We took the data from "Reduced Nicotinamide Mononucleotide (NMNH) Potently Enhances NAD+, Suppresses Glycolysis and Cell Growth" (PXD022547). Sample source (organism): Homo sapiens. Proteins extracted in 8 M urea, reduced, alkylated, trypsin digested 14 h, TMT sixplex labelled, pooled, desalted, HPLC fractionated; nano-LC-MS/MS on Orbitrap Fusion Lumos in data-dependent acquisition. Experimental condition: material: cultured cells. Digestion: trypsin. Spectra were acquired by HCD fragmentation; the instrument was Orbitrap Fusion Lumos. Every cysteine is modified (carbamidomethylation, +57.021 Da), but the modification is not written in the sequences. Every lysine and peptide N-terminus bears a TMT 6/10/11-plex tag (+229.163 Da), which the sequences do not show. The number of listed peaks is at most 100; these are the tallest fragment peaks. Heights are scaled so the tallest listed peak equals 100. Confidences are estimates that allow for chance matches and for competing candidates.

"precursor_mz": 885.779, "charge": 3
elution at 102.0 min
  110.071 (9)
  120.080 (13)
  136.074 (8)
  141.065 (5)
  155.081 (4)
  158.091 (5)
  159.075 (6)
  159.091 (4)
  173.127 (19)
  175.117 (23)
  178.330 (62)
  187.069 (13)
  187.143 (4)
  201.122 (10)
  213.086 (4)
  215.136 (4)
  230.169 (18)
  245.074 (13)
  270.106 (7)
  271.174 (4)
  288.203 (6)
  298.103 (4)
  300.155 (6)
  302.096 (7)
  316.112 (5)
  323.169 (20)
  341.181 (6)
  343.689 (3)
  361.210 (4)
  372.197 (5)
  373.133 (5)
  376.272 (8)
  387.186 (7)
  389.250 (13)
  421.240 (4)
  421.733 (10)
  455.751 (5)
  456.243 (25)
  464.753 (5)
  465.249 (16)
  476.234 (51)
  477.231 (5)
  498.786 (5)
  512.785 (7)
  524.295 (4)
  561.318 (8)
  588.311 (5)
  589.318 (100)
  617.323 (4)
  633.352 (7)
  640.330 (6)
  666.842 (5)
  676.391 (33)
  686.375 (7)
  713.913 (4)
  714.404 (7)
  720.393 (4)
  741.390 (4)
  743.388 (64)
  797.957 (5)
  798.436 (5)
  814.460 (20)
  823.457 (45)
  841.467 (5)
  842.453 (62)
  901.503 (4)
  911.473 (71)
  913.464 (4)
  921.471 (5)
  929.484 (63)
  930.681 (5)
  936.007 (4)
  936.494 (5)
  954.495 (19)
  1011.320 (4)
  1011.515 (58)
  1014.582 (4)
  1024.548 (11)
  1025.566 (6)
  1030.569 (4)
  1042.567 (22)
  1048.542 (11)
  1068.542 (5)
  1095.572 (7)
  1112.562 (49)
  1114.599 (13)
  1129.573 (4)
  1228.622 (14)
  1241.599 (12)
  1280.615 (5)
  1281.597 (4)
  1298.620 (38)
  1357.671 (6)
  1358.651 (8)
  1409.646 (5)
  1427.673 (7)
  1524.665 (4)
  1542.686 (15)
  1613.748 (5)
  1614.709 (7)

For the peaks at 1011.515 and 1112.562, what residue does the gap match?
A difference of 101.047 is observed; it matches threonine (T), residue mass 101.048.

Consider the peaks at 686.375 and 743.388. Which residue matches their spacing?
That is a gap of 57.013, so it matches glycine (G) (residue mass 57.021).

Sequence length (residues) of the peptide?
23 residues.

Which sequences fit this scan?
{"MDLPGVSIADEGETGMFSLSTIR": 0.99}

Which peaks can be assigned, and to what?
imm(F) (120.08) | int TG-18 (141.07) | int PG (155.08) | y1-17 (158.09) | int TG (159.08) | int SI-28 (173.13) | y1 (175.12) | int AD (187.07) | int TI-28 (187.14) | int SI (201.12) | int TI (215.14) | whole tag (230.17) | int DE (245.07) | y2-17 (271.17) | y2 (288.20) | int DEG (302.10) | int ADE (316.11) | b1 (361.21) | int ADEG (373.13) | int SIAD (387.19) | y3 (389.25) | b2 (476.23) | a3 (561.32) | b3 (589.32) | y6 (676.39) | b4 (686.38) | b5 (743.39) | a6 (814.46) | y7 (823.46) | b6 (842.45) | b7-18 (911.47) | b7 (929.48) | y8-18 (936.49) | y8 (954.50) | y9 (1011.52) | b8-18 (1024.55) | b8 (1042.57) | y10 (1112.56) | b10 (1228.62) | y11 (1241.60) | y12-18 (1280.62) | y12-17 (1281.60) | y12 (1298.62) | b11 (1357.67) | y13-18 (1409.65) | y13 (1427.67) | y14-18 (1524.67) | y14 (1542.69) | y15 (1613.75)

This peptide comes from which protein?
pre-rRNA 2'-O-ribose RNA methyltransferase FTSJ3 (FTSJ3, Q8IY81), residues 405 to 427.

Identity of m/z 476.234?
mz=476.234; ion=b2; description=the first 2 residues (MD), charge 1+

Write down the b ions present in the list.
b1, b2, b3, b4, b5, b6, b7, b8, b10 and b11.